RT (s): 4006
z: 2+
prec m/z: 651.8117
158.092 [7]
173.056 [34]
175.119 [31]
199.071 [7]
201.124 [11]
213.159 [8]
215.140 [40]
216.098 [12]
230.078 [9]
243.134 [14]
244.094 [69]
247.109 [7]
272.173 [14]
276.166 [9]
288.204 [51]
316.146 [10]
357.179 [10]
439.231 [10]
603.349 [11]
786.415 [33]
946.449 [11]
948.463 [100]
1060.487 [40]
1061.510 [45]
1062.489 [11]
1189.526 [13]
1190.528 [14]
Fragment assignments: 158.09 [y_1-17], 175.12 [y_1], 215.14 [a_2], 243.13 [b_2], 276.17 [y_2], 357.18 [b_3], 439.23 [y_3], 786.42 [y_6], 946.45 [y_7], 1060.49 [y_8], 1189.53 [y_9], 1190.53 [y_9 13C]
Proposed sequence: IENC[Carbamidomethyl]SFLYTR [99%]
Modified residues: carbamidomethylation on C4 | Monoisotopic mass: 1301.6074 Da | Precursor error: +1.1 ppm | Matched intensity: 37% | Bonds covered: 7 of 9 | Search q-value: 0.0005 | Order taken from the database: S5-L7

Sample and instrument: The study asks how marine diatoms respond at the proteome level to scarce zinc and cobalt, and identifies two Zn/Co responsive proteins (ZCRP-A and ZCRP-B). In this dataset, Thalassiosira pseudonana cultures grown with added zinc (no cobalt) or with a range of added cobalt (no zinc) were analysed by label-free global proteomics. Sample conditions: organism: Thalassiosira pseudonana; strain: CCMP1335; material: whole cells; treatment: cobalt added (no zinc); time: log phase; medium: EDTA-buffered trace metal seawater medium. The peptides come from proteins digested with trypsin. The peptides were measured on Q Exactive.